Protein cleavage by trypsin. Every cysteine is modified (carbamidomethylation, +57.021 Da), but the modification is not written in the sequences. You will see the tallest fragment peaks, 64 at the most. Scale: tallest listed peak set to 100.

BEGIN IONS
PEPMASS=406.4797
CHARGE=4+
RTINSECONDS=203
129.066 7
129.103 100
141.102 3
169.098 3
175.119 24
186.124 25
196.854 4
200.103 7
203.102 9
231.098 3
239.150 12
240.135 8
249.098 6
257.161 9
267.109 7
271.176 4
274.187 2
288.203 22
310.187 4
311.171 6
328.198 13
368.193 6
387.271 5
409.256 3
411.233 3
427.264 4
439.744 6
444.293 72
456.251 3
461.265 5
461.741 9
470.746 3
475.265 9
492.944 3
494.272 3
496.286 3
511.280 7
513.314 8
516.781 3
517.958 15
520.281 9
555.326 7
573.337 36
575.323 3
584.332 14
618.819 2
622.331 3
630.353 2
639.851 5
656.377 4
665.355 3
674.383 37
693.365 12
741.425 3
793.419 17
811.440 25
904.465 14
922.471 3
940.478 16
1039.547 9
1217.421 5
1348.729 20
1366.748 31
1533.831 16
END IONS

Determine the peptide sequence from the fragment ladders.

Precursor m/z 406.4797, charge 4+, neutral mass 1621.890 Da.

The y-ion series, read from the C-terminus, with a start of 19.018 (water plus a proton):
y1 175.119: +156.101 = R
y2 288.203: +113.084 = L/I
y3 387.271: +99.068 = V
y4 444.293: +57.022 = G
y5 573.337: +129.044 = E
y6 674.383: +101.046 = T
y7 811.440: +137.057 = H
y8 940.478: +129.038 = E
y9 1039.547: +99.069 = V
y? 1366.748: +327.201 = an unread stretch
Whole peptide (MH+) minus the last y ion: 256.15 = a mass that would fit K + Q

Reading from the N-terminal end, the b series starts at a proton (1.007):
b? 129.066: +128.059 = a mass that would fit Q, or A + G
b? 257.161: +128.095 = K
b? 328.198: +71.037 = A

Between the cleavages of b 328.198 and y 1039.547, by the precursor mass: 256.16 = a mass that would fit K + Q

Combined: <gap 128.059>KA<gap 256.16>VEHTEGVLR. These steps give only the mass of each gap. L is written for L/I.

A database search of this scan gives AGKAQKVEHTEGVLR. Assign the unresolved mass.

128.059: AG, 128.059 by calculation
256.16: QK, 256.154 by calculation
Whole peptide: calculated 1621.890 Da, measured 1621.890.

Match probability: 99%
Annotated peaks:
- 444.293: y4
- 674.383: y6
- 573.337: y5
- 1366.748: y12
- 811.440: y7
- 186.124: int(GK)
- 175.119: y1
- 288.203: y2
- 1348.729: y12-H2O
- 940.478: y8
- 517.958: y14+++
- 584.332: y10++
- 328.198: b4
- 239.150: b3-H2O
- 203.102: int(TE-CO)
- 257.161: b3
- 461.741: y8-H2O++
- 1039.547: y9
- 475.265: b9++
- 520.281: y9++
- 240.135: b3-NH3
- 129.066: b2
- 267.109: int(EH)
- 200.103: int(AQ)
- 511.280: y9-H2O++
- 555.326: y5-H2O
- 311.171: b4-NH3
- 249.098: int(EH-H2O)
- 387.271: y3
- 310.187: b4-H2O
- 271.176: y2-NH3
- 427.264: y4-NH3
- 656.377: y6-H2O
- 231.098: int(TE)
- 922.471: y8-H2O
- 470.746: y8++
- 575.323: y10-H2O++
- 516.781: b10-H2O++
- 494.272: int(KVEH)
- 618.819: b12++